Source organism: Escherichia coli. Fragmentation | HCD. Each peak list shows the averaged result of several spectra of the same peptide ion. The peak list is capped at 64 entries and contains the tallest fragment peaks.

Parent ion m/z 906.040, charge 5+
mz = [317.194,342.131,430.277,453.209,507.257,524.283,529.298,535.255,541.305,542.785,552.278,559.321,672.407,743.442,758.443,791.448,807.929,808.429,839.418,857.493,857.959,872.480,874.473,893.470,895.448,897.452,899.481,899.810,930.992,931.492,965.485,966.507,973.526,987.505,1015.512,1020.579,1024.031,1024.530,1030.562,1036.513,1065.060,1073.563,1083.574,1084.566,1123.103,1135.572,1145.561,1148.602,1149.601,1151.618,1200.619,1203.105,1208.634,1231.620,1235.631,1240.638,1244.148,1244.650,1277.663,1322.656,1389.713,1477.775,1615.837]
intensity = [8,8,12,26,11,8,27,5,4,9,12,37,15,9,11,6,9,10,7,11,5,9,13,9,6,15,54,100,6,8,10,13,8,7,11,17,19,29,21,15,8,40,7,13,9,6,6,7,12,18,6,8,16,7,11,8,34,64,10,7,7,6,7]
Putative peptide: YTSPDPC[+57.0215]AGVADKELLAFDAPDLDLFHPAEVSPDEAIELAAR
Estimated confidence: weak, 60%
Alternative assignments: nothing close
Annotation: 317.194: y3; 430.277: y4; 541.305: y5-H2O; 542.785: y10^2; 559.321: y5; 672.407: y6; 743.442: y7; 872.480: y8; 987.505: y9; 1084.566: y10; 1203.105: y22^2